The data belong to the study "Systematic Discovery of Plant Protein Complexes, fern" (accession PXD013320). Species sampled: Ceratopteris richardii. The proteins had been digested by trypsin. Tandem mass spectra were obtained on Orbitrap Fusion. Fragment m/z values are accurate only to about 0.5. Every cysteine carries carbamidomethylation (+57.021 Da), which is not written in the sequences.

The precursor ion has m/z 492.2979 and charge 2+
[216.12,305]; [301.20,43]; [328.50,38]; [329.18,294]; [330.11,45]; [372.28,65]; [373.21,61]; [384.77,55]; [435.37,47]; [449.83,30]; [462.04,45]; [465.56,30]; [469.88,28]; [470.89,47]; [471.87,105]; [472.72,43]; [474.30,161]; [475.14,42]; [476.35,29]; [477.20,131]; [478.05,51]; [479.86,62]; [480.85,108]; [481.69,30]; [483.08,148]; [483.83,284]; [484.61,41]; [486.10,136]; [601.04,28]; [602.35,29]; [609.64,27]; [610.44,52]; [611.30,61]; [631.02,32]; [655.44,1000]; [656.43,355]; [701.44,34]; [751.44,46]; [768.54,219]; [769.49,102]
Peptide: TNIPINIAK
Estimated confidence: 85%
Not ruled out: none close
Error: +0.1 ppm
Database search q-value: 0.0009
Protein: Flavodoxin-like domain-containing protein (KP509_22G003200, A0A8T2S5E4)
Residues: 474-482
Ions assigned: 216.12 (b2); 301.20 (a3); 329.18 (b3); 483.08 (p-H2O(2+)); 655.44 (y6); 656.43 (y6+i); 751.44 (y7-NH3); 768.54 (y7); 769.49 (y7+i)